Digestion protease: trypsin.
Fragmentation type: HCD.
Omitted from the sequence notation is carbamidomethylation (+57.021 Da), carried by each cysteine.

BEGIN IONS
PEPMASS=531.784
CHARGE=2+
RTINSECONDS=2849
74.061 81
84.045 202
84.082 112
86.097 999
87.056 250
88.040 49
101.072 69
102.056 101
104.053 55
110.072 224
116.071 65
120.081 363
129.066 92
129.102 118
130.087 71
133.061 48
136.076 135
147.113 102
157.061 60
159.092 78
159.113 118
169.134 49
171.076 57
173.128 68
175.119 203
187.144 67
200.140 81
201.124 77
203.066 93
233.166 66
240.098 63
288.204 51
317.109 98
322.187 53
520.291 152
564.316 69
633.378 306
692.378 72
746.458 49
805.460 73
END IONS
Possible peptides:
1) SDNILMTLR (99%)
Modified residues: none; Calculated mass: 1061.5539 Da; Bond coverage: 6 of 8; Measured neutral mass: 1061.553 Da; Order not shown by the fragments: S1-D2, M6-T7
Assigned peaks: 175.12 y1; 288.20 y2; 520.29 y4; 633.38 y5; 746.46 y6; 203.07 b2; 317.11 b3; 74.06 Imm-T; 86.10 Imm-L/I; 87.06 Imm-N; 88.04 Imm-D; 104.05 Imm-M